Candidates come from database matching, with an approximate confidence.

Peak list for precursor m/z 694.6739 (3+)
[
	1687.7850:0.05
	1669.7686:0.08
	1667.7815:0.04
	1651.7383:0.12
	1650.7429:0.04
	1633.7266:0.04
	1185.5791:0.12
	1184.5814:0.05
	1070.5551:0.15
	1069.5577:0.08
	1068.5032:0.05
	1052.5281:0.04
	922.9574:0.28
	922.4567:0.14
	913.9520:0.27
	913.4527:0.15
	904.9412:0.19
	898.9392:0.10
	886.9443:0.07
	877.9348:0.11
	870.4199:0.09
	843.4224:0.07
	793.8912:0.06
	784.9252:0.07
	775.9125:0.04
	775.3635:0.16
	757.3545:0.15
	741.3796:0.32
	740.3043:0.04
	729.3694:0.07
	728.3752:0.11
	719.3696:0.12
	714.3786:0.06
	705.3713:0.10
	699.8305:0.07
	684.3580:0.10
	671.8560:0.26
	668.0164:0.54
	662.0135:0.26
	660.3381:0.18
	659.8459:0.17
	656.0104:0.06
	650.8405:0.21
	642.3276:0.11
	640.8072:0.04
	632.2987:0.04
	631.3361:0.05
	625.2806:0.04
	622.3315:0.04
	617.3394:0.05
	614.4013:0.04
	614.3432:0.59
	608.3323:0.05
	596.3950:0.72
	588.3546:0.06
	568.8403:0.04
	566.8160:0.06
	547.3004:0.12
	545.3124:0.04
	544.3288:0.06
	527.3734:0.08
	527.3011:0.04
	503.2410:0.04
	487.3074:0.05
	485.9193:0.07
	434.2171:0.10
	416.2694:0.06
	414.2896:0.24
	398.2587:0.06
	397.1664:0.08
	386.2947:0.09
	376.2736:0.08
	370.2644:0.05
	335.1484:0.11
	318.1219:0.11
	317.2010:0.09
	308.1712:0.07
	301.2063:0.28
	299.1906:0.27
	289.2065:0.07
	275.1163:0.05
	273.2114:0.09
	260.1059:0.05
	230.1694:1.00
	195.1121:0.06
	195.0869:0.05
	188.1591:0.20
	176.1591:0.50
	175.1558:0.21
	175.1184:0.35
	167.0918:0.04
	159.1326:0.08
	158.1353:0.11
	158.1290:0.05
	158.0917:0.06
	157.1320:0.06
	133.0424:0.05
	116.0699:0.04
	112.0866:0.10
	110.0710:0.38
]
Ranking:
1. (tmt)-S(ph)VEDDK(tmt)EGHLVC(cam)R	99%
PTMs: a TMT 6/10/11-plex tag on the N-terminus, phosphorylation on S1, a TMT 6/10/11-plex tag on K6 and carbamidomethylation on C12; Theoretical neutral mass: 2081.0019 Da; Precursor mass error: -1.0 ppm; Share of listed intensity explained: 40%; Bond coverage: 12 of 12; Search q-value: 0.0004; Source protein: Dual specificity protein kinase CLK3 (CLK3, P49761); Location: 135-147; Species: Homo sapiens; Residues whose order the peaks leave open: none
What each peak is: 230.17 tag ion, 614.34 y_8^2, 110.07 imm(H), 175.12 y_1, 741.38 y_6, 662.01 precursor-H3PO4^3, 671.86 y_9^2, 650.84 b_8-H3PO4^2, 757.35 b_5-H3PO4, 719.37 b_9-H3PO4^2, 547.30 y_4, 642.33 b_4-H3PO4, 318.12 y_2-NH3, 335.15 y_2, 434.22 y_3, 112.09 imm(R-NH3), 684.36 y_5, 870.42 y_7, 397.17 b_1, 843.42 y_12^2, 699.83 b_8^2, 308.17 internal GHL, 729.37 y_10^2, 544.33 internal K(tmt)EG, 158.09 y_1-NH3, 398.26 b_2-H3PO4, 793.89 y_11^2, 133.04 imm(C(cam)), 622.33 b_7-H3PO4^2, 527.30 b_3-H3PO4, 740.30 b_4, 775.91 b_10-H3PO4^2, 625.28 b_3

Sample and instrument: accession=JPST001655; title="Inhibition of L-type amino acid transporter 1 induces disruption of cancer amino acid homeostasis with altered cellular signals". The sample was sourced from Homo sapiens. Conditions of this sample: material: biliary tract cancer cells; strain: KKU-055; time: 30 min; extract: Fe(III)-IMAC phosphopeptide enrichment. Proteins were subjected to digestion with trypsin. For these measurements the instrument was Q Exactive.